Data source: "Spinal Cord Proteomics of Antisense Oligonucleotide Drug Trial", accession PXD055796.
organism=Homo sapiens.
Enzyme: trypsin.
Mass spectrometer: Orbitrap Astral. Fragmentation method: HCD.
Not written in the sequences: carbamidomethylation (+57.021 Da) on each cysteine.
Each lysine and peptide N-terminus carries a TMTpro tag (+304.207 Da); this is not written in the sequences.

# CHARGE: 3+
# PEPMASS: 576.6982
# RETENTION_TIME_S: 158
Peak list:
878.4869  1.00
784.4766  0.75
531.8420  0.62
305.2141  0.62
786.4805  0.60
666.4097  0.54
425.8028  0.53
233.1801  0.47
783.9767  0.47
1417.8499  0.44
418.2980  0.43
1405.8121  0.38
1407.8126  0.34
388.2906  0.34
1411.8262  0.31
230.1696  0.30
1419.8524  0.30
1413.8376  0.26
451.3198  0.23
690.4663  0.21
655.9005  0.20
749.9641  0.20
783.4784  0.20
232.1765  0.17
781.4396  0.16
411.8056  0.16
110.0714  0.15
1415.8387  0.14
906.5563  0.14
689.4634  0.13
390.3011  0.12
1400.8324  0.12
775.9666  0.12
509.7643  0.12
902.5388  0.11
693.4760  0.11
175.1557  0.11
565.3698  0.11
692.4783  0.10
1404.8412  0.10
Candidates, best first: {"LKPDTNK": "99%"}
Mods: only the fixed ones
Calculated monoisotopic mass: 1727.0763 Da
Error: -2.0 ppm
Explained intensity: 38%
Bonds covered: 6 of 6
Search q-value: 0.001
Protein's organism: Homo sapiens
Precursor neutral mass: 1727.073 Da
Stretches of unproven order: none
Fragment matches: intact tag (305.21) | a1 (390.30) | b1 (418.30) | b2^2 (425.80) | y1 (451.32) | b4^2 (531.84) | y2 (565.37) | y6^2 (655.90) | y3 (666.41) | y4 (781.44) | y5 (878.49)